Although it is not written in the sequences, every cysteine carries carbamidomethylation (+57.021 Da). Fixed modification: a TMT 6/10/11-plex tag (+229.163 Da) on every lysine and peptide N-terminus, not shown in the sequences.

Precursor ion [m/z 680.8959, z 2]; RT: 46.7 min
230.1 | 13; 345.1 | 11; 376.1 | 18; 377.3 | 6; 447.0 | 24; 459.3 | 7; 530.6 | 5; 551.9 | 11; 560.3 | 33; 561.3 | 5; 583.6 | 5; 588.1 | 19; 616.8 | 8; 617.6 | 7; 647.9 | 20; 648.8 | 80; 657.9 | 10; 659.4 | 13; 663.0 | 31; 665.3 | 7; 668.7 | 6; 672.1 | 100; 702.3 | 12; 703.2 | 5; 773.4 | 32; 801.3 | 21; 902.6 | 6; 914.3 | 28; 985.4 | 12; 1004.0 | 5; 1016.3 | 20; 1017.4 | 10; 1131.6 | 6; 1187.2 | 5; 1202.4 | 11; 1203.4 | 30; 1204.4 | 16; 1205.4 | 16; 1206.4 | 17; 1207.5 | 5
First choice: DNENVIAK
Probability correct: 0.99
Next best: -
Modifications: only the fixed ones
Molecular formula: C53[13C]8H103N13[15N]2O19
Cleavages seen: 7 of 7
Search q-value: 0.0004
Taxon: Mus musculus
Neutral mass: 1359.777 Da
Order not fixed by the main ion series: none
Peaks accounted for: 376.1 = y1; 447.0 = y2; 659.4 = y4; 773.4 = y5; 902.6 = y6; 1016.3 = y7; 345.1 = b1; 459.3 = b2; 588.1 = b3; 702.3 = b4; 801.3 = b5; 914.3 = b6; 985.4 = b7; 560.3 = y3 or a3; 672.1 = parent-18(2+); 377.3 = y1+i; 703.2 = b4+i; 1017.4 = y7+i

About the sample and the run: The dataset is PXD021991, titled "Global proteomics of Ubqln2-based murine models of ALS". Organisms in this study: Homo sapiens and Mus musculus. Sample conditions: material: hippocampus; tmt channels: Ubqln2 knockout and wild type littermates mixed; method: TMT10-plex SPS-MS3, Orbitrap Fusion; fraction: 10. Enzyme: trypsin. Fragmentation used: CID. Expect fragment mass errors of up to 0.5 m/z.